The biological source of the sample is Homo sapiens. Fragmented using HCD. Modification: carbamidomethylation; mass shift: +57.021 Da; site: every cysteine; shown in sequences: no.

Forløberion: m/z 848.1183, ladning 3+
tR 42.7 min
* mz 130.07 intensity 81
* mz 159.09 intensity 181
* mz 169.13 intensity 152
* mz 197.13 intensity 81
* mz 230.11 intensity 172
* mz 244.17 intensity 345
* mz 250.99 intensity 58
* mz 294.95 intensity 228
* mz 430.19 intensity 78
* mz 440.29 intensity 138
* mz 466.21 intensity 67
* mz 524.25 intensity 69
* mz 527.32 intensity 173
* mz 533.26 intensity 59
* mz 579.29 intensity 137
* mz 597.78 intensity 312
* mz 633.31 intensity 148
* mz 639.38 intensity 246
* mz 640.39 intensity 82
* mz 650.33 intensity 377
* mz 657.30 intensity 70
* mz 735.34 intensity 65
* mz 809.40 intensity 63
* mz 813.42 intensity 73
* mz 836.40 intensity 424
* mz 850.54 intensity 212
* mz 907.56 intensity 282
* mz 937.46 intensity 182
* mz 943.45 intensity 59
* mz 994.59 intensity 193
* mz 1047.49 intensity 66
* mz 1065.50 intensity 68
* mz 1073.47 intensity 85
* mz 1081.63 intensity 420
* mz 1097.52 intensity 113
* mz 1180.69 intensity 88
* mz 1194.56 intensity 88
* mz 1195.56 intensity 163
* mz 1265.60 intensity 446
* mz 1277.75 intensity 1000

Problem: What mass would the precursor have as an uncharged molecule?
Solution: Multiplying (m/z − 1.00728) by 3 gives a neutral mass of 2541.333 Da.

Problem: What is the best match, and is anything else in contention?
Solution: AGHAELAWTQEAPVSSGPLLSPVPK (confidence 99%)

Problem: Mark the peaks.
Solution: imm(W) at 159.09, PV-CO internal at 169.13, PV internal at 197.13, TQ internal at 230.11, y2 at 244.17, TQEA internal at 430.19, y4 at 440.29, b5 at 466.21, b10-H2O++ at 524.25, y5 at 527.32, b10++ at 533.26, b6 at 579.29, b11++ at 597.78, b12++ at 633.31, y13++ at 639.38, y6 at 640.39, b7 at 650.33, b16-H2O++ at 809.40, b8 at 836.40, y8 at 850.54, y9 at 907.56, b9 at 937.46, b19-NH3++ at 943.45, y10 at 994.59, b10-H2O at 1047.49, b10 at 1065.50, y11 at 1081.63, y12 at 1180.69, b11 at 1194.56, b12 at 1265.60, y13 at 1277.75

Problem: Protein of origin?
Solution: Dapper homolog 2 (DACT2, Q5SW24), residues 722 to 746.

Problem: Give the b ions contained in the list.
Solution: b5, b6, b7, b8, b9, b10, b11 and b12.